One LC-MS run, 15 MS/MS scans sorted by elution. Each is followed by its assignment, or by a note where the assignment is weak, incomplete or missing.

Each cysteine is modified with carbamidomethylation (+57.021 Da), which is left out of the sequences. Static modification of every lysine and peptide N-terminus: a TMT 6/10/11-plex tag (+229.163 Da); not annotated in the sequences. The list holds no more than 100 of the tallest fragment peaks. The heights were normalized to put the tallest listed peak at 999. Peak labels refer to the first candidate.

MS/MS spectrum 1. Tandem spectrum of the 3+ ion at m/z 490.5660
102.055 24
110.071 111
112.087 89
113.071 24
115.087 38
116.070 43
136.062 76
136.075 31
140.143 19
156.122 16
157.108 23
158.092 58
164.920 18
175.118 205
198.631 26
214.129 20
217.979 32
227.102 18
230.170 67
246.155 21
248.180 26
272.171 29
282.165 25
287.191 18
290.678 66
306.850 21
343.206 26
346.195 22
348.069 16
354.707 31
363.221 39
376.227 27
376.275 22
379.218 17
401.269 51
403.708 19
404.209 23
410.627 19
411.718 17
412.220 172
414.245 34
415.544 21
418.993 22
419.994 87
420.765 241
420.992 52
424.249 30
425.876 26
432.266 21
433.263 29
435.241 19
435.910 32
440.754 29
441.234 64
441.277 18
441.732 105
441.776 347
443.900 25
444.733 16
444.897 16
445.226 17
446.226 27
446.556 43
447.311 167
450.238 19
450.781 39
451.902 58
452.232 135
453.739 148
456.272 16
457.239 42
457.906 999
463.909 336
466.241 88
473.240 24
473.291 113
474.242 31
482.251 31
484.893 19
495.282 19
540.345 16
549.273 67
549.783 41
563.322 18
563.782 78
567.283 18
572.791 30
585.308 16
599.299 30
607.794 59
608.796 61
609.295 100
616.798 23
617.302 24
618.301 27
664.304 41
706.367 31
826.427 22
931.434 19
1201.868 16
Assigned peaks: 110.071 (imm H), 112.087 (imm R-NH3), 136.075 (imm Y), 157.108 (y1-H2O), 158.092 (y1-NH3), 175.118 (y1), 230.170 (cleaved tag), 246.155 (y2), 282.165 (b3-NH3^2), 287.191 (b1), 290.678 (b3^2), 346.195 (b4-NH3^2), 354.707 (b4^2), 403.708 (b5-NH3^2), 412.220 (b5^2), 424.249 (b2), 453.739 (b6-H3PO4^2), 457.906 (prec-H3PO4^3), 466.241 (y4), 482.251 (b7-H3PO4^2), 484.893 (prec-NH3^3), 549.273 (y5-H3PO4), 563.322 (b3-NH3), 563.782 (b8-H3PO4^2), 599.299 (b9-H3PO4^2), 664.304 (y6-H3PO4)
Proposed peptides:
1. GHRQDT[Phospho]GYAR [0.99]
Cleavages seen: 8 of 9

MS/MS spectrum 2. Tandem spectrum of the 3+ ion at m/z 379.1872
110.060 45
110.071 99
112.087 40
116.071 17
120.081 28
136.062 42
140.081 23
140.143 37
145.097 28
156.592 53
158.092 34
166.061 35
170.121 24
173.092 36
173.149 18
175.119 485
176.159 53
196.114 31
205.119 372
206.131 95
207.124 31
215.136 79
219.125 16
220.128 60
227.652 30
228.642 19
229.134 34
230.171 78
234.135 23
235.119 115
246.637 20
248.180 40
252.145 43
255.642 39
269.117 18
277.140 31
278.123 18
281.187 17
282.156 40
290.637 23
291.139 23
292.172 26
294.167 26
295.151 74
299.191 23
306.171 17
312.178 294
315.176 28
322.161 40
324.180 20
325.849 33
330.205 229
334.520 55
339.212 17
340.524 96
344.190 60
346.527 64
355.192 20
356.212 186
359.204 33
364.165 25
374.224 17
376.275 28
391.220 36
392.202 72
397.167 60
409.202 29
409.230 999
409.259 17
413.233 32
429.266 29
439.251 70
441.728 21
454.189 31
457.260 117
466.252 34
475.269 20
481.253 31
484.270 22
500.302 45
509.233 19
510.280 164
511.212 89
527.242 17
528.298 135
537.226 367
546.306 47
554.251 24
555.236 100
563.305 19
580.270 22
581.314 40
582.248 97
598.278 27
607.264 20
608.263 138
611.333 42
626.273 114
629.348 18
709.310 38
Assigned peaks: 110.071 (imm H), 112.087 (imm R-NH3), 145.097 (TA-CO internal), 156.592 (y2^2), 158.092 (y1-NH3), 173.092 (TA internal), 175.119 (y1), 205.119 (y3^2), 207.124 (PH-CO internal), 230.171 (cleaved tag), 235.119 (PH internal), 246.637 (y4-H2O^2), 255.642 (y4^2), 282.156 (y5-H2O^2), 294.167 (y2-H2O), 295.151 (y2-NH3), 312.178 (y2), 346.527 (prec-H3PO4^3), 356.212 (b2-H3PO4), 391.220 (y3-H2O), 392.202 (y3-NH3), 397.167 (b1), 409.230 (y3), 454.189 (b2), 457.260 (b3-H3PO4), 510.280 (y4), 527.242 (a3), 528.298 (b4-H3PO4), 537.226 (b3-H2O), 555.236 (b3), 563.305 (y5-H2O), 581.314 (y5), 598.278 (a4), 608.263 (b4-H2O), 626.273 (b4), 629.348 (b5-H3PO4), 709.310 (b5-H2O)
Proposed peptides:
1. S[Phospho]GTATPHR [0.99]
Cleavages seen: 7 of 7

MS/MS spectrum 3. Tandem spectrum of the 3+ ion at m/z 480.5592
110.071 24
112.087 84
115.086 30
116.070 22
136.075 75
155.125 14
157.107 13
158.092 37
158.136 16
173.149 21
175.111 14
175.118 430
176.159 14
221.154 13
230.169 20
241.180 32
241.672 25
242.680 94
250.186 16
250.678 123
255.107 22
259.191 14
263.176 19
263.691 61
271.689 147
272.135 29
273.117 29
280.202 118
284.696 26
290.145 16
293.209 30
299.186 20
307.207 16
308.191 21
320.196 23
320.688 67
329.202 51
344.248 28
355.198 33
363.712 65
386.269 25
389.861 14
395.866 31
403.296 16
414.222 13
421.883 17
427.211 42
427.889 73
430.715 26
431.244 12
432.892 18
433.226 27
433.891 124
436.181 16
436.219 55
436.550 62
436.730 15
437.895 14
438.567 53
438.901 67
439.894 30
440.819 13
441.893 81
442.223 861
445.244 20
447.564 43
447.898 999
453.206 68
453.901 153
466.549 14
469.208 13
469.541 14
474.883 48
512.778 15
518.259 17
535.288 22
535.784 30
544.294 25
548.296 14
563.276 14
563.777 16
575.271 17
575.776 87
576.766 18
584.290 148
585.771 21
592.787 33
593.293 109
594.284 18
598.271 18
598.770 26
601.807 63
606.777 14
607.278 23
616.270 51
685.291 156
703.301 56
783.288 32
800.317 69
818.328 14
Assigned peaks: 112.087 (imm R-NH3), 136.075 (imm Y), 157.107 (y1-H2O), 158.092 (y1-NH3), 175.118 (y1), 230.169 (cleaved tag), 263.176 (b2-NH3^2), 271.689 (b2^2), 272.135 (y2-H2O), 273.117 (y2-NH3), 290.145 (y2), 320.196 (b3-H2O^2), 320.688 (b3-NH3^2), 329.202 (b3^2), 363.712 (b4-H3PO4^2), 386.269 (b1), 436.181 (y3-NH3), 445.244 (b5-H3PO4^2), 447.898 (prec-H3PO4^3), 453.206 (y3), 474.883 (prec-NH3^3), 584.290 (b7-H3PO4^2), 616.270 (y4), 685.291 (y5-H3PO4), 800.317 (y6-H3PO4)
Proposed peptides:
1. RRDS[Phospho]YYDR [0.99]
Cleavages seen: 7 of 7

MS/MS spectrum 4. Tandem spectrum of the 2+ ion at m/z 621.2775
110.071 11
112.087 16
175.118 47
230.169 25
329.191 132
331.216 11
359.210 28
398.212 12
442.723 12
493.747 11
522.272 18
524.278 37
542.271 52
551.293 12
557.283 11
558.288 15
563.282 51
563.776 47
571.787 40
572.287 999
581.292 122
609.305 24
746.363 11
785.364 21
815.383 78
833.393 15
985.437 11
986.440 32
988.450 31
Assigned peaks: 110.071 (imm H), 112.087 (imm R-NH3), 175.118 (y1), 230.169 (cleaved tag), 329.191 (y3), 331.216 (a1), 359.210 (b1), 398.212 (y4-H3PO4), 522.272 (b2), 572.287 (prec-H3PO4^2), 609.305 (b3), 746.363 (b4), 785.364 (y7-H3PO4), 815.383 (b5-H3PO4)
Proposed peptides:
1. EYSHS[Phospho]PGR [0.98]
Cleavages seen: 6 of 7

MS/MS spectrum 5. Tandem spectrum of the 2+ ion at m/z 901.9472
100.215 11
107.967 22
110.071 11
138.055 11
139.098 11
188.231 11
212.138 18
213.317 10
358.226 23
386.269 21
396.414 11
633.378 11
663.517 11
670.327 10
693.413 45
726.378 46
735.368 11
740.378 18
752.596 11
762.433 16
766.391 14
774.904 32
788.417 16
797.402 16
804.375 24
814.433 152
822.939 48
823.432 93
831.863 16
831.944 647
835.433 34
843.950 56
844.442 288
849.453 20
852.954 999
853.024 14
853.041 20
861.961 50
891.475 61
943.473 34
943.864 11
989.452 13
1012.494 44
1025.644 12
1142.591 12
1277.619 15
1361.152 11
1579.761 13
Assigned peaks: 386.269 (b1), 693.413 (y6), 762.433 (y7-H3PO4), 797.402 (b5-NH3), 814.433 (b5), 852.954 (prec-H3PO4^2), 891.475 (y8-H3PO4), 943.473 (b6), 989.452 (y8), 1012.494 (b7-H3PO4)
Proposed peptides:
1. RGQQDES[Phospho]PPARPR [0.90]
Cleavages seen: 4 of 12

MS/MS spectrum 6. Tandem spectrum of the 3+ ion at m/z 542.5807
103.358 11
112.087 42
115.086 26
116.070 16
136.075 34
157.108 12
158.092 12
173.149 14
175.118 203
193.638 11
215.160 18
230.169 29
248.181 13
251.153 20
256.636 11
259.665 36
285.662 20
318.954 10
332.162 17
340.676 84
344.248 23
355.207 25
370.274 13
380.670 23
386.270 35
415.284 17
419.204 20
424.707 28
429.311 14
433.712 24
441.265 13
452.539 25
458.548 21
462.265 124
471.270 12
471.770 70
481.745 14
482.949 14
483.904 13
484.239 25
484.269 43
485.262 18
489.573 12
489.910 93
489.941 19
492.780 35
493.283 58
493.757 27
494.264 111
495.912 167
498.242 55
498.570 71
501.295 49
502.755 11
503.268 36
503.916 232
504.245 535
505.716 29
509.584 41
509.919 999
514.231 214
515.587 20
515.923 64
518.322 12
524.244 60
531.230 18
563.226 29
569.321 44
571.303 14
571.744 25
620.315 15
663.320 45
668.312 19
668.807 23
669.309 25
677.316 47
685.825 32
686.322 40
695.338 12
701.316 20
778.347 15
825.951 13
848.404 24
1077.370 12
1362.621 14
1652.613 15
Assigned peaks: 112.087 (imm R-NH3), 136.075 (imm Y), 157.108 (y1-H2O), 158.092 (y1-NH3), 175.118 (y1), 193.638 (b1^2), 230.169 (cleaved tag), 251.153 (b2^2), 285.662 (b3-H3PO4^2), 332.162 (y5-NH3^2), 340.676 (y5^2), 386.270 (b1), 424.707 (b5-H3PO4^2), 484.269 (b2-NH3), 501.295 (b2), 502.755 (b6-H3PO4^2), 509.919 (prec-H3PO4^3), 514.231 (y8-H3PO4^2), 524.244 (y4), 571.744 (b7-NH3^2), 663.320 (y5-NH3), 677.316 (b9-H3PO4^2), 778.347 (y6-NH3), 848.404 (b5-H3PO4)
Proposed peptides:
1. RDS[Phospho]YDRGYER [0.99]
Cleavages seen: 5 of 9

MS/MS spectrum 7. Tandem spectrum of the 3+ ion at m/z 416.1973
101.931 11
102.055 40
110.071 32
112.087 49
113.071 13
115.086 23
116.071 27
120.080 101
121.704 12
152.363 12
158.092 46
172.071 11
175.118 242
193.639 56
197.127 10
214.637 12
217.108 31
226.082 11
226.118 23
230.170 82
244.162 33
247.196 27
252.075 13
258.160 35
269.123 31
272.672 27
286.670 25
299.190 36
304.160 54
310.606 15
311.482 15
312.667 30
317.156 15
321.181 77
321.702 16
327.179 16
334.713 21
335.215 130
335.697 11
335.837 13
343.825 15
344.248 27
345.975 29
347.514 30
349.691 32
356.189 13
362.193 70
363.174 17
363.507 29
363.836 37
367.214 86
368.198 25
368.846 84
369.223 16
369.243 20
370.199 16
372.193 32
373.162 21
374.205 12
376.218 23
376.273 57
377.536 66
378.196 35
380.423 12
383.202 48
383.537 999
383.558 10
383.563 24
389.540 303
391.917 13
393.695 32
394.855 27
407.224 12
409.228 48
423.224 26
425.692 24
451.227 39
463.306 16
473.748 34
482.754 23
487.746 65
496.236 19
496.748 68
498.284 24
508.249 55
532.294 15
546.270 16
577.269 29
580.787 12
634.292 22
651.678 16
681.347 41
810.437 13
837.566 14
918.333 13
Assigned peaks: 102.055 (imm E), 112.087 (imm R-NH3), 120.080 (imm F), 158.092 (y1-NH3), 175.118 (y1), 193.639 (b1^2), 226.118 (y3^2), 230.170 (cleaved tag), 258.160 (b2^2), 286.670 (b3^2), 304.160 (y2), 321.181 (b4-H3PO4^2), 349.691 (b5-H3PO4^2), 383.537 (prec-H3PO4^3), 423.224 (b6-H3PO4^2), 451.227 (y3), 487.746 (b7-H3PO4^2), 498.284 (b2-NH3), 508.249 (y4), 577.269 (y5-H3PO4), 634.292 (y6-H3PO4)
Proposed peptides:
1. REGS[Phospho]GFER [0.99]
Cleavages seen: 7 of 7

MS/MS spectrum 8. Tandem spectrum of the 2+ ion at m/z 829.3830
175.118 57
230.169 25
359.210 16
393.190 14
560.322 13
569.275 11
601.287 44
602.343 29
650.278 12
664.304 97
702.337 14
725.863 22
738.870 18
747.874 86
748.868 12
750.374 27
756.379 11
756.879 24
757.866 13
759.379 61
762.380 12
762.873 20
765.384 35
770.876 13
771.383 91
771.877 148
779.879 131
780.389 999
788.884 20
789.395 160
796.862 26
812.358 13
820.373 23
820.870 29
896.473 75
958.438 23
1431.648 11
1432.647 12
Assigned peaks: 175.118 (y1), 230.169 (cleaved tag), 359.210 (b1), 393.190 (y3), 601.287 (y11-H3PO4^2), 602.343 (b3), 650.278 (y11^2), 664.304 (y6), 780.389 (prec-H3PO4^2), 820.373 (prec-H2O^2), 820.870 (prec-NH3^2), 896.473 (b6-H3PO4), 958.438 (y9-H3PO4)
Proposed peptides:
1. ESRPQS[Phospho]PSSSMR [0.90]
Cleavages seen: 5 of 11

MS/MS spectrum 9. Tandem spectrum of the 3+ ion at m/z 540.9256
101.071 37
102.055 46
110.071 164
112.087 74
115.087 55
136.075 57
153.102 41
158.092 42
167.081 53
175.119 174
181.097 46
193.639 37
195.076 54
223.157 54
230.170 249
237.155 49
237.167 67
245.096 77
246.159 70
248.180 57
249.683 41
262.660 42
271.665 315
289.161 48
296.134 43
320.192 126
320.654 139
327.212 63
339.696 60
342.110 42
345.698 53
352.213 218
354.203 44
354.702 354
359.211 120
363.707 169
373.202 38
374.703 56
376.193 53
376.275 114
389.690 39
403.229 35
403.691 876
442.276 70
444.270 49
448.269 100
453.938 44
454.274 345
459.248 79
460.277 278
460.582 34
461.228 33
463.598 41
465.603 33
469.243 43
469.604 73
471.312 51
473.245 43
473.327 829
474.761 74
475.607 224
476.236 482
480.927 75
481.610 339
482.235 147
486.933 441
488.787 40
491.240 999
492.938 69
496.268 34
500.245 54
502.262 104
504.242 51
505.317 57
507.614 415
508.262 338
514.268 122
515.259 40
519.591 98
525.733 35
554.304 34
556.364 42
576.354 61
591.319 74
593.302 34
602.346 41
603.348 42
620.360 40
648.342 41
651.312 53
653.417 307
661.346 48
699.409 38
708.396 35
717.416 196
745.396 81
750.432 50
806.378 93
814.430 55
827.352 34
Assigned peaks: 112.087 (imm R-NH3), 193.639 (b1^2), 230.170 (cleaved tag), 237.155 (b2^2), 237.167 (y2^2), 271.665 (b3-H3PO4^2), 320.192 (b4-H3PO4^2), 320.654 (b3^2), 327.212 (y4-CH4SO^2), 359.211 (y4^2), 376.275 (y1), 403.691 (b5-H3PO4^2), 473.327 (y2), 482.235 (y6-H2O^2), 491.240 (y6^2), 508.262 (prec-H3PO4^3), 519.591 (prec-CH4SO^3), 525.733 (b7-H3PO4^2), 556.364 (y3-CH4SO), 620.360 (y3), 653.417 (y4-CH4SO), 699.409 (y4-H2O), 717.416 (y4), 806.378 (b5-H3PO4)
Proposed peptides:
1. RSS[Phospho]PS[Phospho]PM[Oxidation]PK [0.95]
Cleavages seen: 7 of 8

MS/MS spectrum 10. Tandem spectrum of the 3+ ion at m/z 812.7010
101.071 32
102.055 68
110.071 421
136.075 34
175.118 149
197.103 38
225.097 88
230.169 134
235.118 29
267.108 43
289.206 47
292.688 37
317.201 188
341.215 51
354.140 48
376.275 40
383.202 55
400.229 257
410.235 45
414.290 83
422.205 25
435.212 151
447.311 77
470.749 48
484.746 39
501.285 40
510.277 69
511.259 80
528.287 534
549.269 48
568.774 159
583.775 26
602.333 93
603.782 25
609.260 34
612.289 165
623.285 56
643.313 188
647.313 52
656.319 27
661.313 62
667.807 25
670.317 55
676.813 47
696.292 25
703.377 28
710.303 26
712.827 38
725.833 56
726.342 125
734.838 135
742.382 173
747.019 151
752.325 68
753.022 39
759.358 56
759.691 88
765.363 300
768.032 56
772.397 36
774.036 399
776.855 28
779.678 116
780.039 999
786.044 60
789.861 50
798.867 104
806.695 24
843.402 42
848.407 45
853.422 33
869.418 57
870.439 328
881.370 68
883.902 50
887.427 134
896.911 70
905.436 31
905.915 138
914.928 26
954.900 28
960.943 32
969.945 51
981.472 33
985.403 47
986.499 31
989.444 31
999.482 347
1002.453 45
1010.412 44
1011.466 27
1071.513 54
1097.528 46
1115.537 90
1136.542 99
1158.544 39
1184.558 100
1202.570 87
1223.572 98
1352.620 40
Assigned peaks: 101.071 (imm Q), 102.055 (imm E), 110.071 (imm H), 175.118 (y1), 197.103 (SH-CO internal), 225.097 (SH internal), 230.169 (cleaved tag), 267.108 (HE internal), 289.206 (a1), 317.201 (b1), 354.140 (ESH internal), 383.202 (y3-NH3), 400.229 (y3), 501.285 (b3), 510.277 (y4-H2O), 511.259 (y4-NH3), 528.287 (y4), 568.774 (y9^2), 602.333 (b4), 603.782 (y10-NH3^2), 612.289 (y10^2), 643.313 (y5), 667.807 (y11-H2O^2), 670.317 (b11-H3PO4^2), 676.813 (y11^2), 703.377 (b5), 710.303 (b11-H2O^2), 726.342 (y12^2), 734.838 (b12-H3PO4^2), 742.382 (y6), 772.397 (b6-H3PO4), 780.039 (prec-H3PO4^3), 798.867 (b13-H3PO4^2), 806.695 (prec-H2O^3), 848.407 (b14-H3PO4^2), 853.422 (y7-NH3), 870.439 (y7), 887.427 (b7-H3PO4), 905.915 (b15-H3PO4^2), 954.900 (b15^2), 969.945 (b16-H3PO4^2), 981.472 (y8-H2O), 985.403 (b7), 986.499 (b8-H3PO4), 999.482 (y8), 1010.412 (b16-NH3^2), 1011.466 (y18-H3PO4^2), 1115.537 (b9-H3PO4), 1136.542 (y9), 1202.570 (b10-H3PO4), 1223.572 (y10), 1352.620 (y11)
Proposed peptides:
1. SPSTTS[Phospho]DVESHEQVDQPQR [0.90]
2. SPSTT[Phospho]SDVESHEQVDQPQR [0.05]
The peaks do not settle the modification site.
Cleavages seen: 15 of 18

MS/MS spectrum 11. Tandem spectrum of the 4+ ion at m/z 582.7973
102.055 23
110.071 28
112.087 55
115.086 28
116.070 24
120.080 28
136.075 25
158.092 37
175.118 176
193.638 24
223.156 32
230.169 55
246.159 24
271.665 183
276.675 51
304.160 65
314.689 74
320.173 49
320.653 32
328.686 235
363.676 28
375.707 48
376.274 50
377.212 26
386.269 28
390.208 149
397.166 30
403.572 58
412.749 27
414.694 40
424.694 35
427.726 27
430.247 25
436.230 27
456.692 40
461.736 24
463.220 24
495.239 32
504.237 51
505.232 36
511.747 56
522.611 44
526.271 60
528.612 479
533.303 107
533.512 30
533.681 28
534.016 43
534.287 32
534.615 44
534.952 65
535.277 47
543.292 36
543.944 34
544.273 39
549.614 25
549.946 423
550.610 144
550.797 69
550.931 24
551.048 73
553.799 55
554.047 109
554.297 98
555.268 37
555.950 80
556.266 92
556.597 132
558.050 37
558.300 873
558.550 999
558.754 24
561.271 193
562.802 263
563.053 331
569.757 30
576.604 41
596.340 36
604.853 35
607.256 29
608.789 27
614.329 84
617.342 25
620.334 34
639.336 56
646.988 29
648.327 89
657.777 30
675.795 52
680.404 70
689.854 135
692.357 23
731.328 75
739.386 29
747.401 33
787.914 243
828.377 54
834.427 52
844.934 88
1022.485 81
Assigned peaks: 102.055 (imm E), 112.087 (imm R-NH3), 158.092 (y1-NH3), 175.118 (y1), 193.638 (b1^2), 230.169 (cleaved tag), 271.665 (b3-H3PO4^2), 320.653 (b3^2), 328.686 (b4-H3PO4^2), 377.212 (b5-H3PO4^2), 386.269 (b1), 390.208 (y3), 414.694 (y7^2), 436.230 (b9^3), 463.220 (y8^2), 505.232 (y4), 511.747 (y9^2), 558.300 (prec-H3PO4^4), 558.550 (prec-H3PO4^4 13C), 604.853 (b9-H3PO4^2), 639.336 (y11^2), 646.988 (b15^3), 689.854 (y12^2), 731.328 (y6), 739.386 (y13^2), 787.914 (y14^2), 828.377 (y7), 844.934 (y15^2), 1022.485 (y9)
Proposed peptides:
1. RSS[Phospho]NPVTVRPPPPEDQSR [0.70]
2. RS[Phospho]SNPVTVRPPPPEDQSR [0.25]
The peaks do not settle the modification site.

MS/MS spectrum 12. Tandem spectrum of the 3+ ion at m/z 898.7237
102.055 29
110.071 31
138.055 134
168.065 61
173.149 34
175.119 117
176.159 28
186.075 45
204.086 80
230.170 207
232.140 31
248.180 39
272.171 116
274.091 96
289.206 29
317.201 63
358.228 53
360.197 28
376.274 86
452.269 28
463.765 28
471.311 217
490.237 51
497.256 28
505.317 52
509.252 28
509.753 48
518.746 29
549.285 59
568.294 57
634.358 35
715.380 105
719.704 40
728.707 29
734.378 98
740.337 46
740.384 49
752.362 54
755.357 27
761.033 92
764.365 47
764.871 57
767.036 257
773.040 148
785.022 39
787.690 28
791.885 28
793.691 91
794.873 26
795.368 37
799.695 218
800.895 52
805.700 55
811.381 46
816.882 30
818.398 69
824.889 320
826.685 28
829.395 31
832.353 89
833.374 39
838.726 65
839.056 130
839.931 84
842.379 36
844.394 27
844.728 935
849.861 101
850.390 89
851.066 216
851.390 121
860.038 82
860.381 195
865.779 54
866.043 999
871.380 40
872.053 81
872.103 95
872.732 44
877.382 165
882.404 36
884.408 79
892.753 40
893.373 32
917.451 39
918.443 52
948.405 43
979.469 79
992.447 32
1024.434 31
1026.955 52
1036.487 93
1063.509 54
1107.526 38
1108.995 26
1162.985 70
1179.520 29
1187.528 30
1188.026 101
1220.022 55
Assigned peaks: 102.055 (imm E), 110.071 (imm H), 230.170 (cleaved tag), 289.206 (a1), 317.201 (b1), 376.274 (y1), 452.269 (a2), 505.317 (y2), 549.285 (b3-H3PO4), 634.358 (y3), 824.889 (y11^2), 833.374 (b5-H3PO4), 877.382 (prec-CH4SO^3), 882.404 (y12^2), 948.405 (b6-H3PO4), 1063.509 (y7)
Proposed peptides:
1. SYS[Phospho]M[Oxidation]HDNRWEGENEEEK [0.85]
Cleavages seen: 7 of 16

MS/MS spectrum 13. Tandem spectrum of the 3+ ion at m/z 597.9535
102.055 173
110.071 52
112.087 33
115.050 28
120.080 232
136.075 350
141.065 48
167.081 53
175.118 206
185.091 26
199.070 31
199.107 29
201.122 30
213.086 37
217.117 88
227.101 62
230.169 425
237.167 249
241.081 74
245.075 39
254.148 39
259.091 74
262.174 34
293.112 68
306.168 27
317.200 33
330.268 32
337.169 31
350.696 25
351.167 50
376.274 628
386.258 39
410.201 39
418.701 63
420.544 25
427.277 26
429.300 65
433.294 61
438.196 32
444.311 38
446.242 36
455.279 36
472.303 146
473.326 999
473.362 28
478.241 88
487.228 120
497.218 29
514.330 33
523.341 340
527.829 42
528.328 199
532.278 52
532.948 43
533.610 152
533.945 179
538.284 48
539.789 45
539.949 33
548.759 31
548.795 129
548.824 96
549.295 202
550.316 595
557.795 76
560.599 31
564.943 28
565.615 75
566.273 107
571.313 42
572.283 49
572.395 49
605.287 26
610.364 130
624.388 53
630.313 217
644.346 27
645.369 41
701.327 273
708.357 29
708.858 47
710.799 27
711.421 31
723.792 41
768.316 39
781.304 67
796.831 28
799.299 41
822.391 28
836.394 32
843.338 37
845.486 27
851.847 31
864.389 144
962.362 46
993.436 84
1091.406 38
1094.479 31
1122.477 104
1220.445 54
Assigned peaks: 102.055 (imm E), 136.075 (imm Y), 230.169 (cleaved tag), 237.167 (y2^2), 317.200 (b1), 376.274 (y1), 446.242 (b2), 473.326 (y2), 572.283 (b4-H3PO4), 572.395 (y3), 701.327 (b5-H3PO4), 799.299 (b5), 864.389 (b6-H3PO4), 962.362 (b6), 993.436 (b7-H3PO4), 1091.406 (b7), 1122.477 (b8-H3PO4), 1220.445 (b8)
Proposed peptides:
1. SEGS[Phospho]EYEEVPK [0.99]
Cleavages seen: 8 of 10

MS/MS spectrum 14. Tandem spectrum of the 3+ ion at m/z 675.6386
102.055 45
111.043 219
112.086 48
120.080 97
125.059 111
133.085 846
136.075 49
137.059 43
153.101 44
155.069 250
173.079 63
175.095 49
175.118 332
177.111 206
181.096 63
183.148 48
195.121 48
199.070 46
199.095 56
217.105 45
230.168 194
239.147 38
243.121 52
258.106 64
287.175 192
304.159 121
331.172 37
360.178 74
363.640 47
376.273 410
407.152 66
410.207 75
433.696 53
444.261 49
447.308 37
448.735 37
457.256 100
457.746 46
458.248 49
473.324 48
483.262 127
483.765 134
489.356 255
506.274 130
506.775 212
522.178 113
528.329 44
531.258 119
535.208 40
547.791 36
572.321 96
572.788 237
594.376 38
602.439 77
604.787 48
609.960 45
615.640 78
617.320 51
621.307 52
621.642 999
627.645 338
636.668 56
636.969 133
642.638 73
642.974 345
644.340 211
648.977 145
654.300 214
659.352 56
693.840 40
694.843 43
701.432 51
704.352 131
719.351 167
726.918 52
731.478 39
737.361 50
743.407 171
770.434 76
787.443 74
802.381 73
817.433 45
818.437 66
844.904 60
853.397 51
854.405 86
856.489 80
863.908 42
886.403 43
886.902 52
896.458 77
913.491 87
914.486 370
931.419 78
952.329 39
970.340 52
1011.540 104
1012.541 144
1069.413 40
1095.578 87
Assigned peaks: 102.055 (imm E), 112.086 (imm R-NH3), 120.080 (imm F), 175.118 (y1), 230.168 (cleaved tag), 287.175 (y4^2), 304.159 (y2), 410.207 (y6^2), 457.256 (b3-H3PO4), 572.788 (y9-CH4SO^2), 604.787 (y9^2), 642.974 (prec-H3PO4^3), 654.300 (prec-CH4SO^3), 719.351 (b5-H3PO4), 802.381 (y6-NH3), 931.419 (y7-NH3)
Proposed peptides:
1. S[Phospho]GTFDM[Oxidation]LEMDRLER [0.75]
2. SGT[Phospho]FDM[Oxidation]LEMDRLER [0.15]
The peaks do not settle the modification site.

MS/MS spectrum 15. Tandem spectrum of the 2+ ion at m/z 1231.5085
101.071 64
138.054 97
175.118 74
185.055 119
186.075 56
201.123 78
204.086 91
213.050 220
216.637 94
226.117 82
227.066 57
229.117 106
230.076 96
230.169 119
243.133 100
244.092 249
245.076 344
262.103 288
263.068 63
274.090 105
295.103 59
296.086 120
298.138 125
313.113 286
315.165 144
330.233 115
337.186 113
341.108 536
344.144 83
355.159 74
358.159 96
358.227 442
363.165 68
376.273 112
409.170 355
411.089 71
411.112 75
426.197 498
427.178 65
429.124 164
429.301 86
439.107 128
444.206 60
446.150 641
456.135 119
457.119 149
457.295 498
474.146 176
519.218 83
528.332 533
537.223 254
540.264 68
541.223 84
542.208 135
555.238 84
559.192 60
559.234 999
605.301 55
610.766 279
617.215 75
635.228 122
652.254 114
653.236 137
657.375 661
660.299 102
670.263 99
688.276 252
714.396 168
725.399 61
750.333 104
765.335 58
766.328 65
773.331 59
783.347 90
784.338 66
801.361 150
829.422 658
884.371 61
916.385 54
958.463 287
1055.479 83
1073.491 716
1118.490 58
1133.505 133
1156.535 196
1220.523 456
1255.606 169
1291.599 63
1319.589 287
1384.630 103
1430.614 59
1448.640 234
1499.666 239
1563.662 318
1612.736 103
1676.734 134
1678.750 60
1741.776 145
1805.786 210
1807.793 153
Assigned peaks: 101.071 (imm Q), 201.123 (VE-CO internal), 229.117 (VE internal), 230.169 (cleaved tag), 243.133 (LE internal), 244.092 (y2-H2O), 245.076 (y2-NH3), 262.103 (y2), 263.068 (DM[Oxidation] internal), 330.233 (a1), 344.144 (VED internal), 358.159 (EDL internal), 358.227 (b1), 411.089 (S[Phospho]DQ internal), 429.301 (a2), 446.150 (y4-H3PO4), 457.295 (b2), 528.332 (b3), 559.234 (y5-H3PO4), 657.375 (b4), 688.276 (y6-H3PO4), 714.396 (b5), 801.361 (y7-H3PO4), 829.422 (b6), 916.385 (y8-H3PO4), 958.463 (b7), 1055.479 (b8-H2O), 1073.491 (b8), 1156.535 (b9-CH4SO), 1220.523 (b9), 1291.599 (a10), 1319.589 (b10), 1384.630 (b11-CH4SO), 1430.614 (b11-H2O), 1448.640 (b11), 1499.666 (b12-CH4SO), 1563.662 (b12), 1676.734 (b13), 1805.786 (b14)
Proposed peptides:
1. QVAEGDEDM[Oxidation]VEDLELS[Phospho]DQD [0.99]
Cleavages seen: 15 of 18

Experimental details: organism=Danio rerio. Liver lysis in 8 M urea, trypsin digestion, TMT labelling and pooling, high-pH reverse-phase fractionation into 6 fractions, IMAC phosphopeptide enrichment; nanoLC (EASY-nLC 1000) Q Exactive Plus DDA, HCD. Enzyme: trypsin. Instrument: Q Exactive Plus (fragmentation by HCD).